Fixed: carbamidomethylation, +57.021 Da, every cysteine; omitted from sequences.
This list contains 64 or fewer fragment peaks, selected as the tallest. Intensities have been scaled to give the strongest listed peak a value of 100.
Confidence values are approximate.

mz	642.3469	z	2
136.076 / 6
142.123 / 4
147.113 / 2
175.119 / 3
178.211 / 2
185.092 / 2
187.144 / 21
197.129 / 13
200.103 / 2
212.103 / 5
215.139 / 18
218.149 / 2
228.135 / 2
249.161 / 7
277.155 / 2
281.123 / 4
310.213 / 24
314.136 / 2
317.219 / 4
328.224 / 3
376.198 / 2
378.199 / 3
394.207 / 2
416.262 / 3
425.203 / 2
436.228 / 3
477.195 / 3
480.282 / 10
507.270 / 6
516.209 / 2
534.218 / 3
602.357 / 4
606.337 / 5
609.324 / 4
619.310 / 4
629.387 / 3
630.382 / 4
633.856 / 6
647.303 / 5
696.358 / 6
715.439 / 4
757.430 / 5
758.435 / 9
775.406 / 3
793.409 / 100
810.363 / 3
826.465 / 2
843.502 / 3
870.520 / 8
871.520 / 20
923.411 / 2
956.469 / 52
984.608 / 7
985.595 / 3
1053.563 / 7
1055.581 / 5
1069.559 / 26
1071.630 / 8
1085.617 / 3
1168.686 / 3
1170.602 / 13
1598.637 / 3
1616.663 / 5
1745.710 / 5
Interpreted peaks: 147.113 y1 +K; 317.219 y3 +GL; 480.282 y4 +Y; 609.324 y5 +E; 696.358 y6 +S; 793.409 y7 +P; 956.469 y8 +Y; 1069.559 y9 +I; 1170.602 y10 +T; 215.139 b2 +IT; 328.224 b3 +I; 775.406 y7-H2O; 197.129 b2-H2O; 310.213 b3-H2O; 187.144 a2; 185.092 PS internal; 249.161 IY-CO internal; 277.155 IY internal; 314.136 PSE internal; 477.195 YPSE internal; 534.218 PSEYG internal; 647.303 PSEYGL internal; 136.076 imm(Y)
Possible peptides:
#1 ITIYPSEYGLK - 0.99
Modifications: none | Formula: C61H94N12O18 | Mass error: -1.3 ppm | Explained intensity: 65% | Backbone bonds with an ion: 9 of 10 | Order not shown by the fragments: G9-L10

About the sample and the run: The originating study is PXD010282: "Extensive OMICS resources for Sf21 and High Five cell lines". The study's record names Spodoptera frugiperda and Trichoplusia ni. Recorded for this sample: strain: High Five; material: cells; extract: tryptic peptides, high pH reversed-phase prefractionated; method: MaxQuant Andromeda peak list, HCD FTMS. Digest: trypsin. Processing: isotope clusters collapsed and converted to charge 1; other peaks left as measured.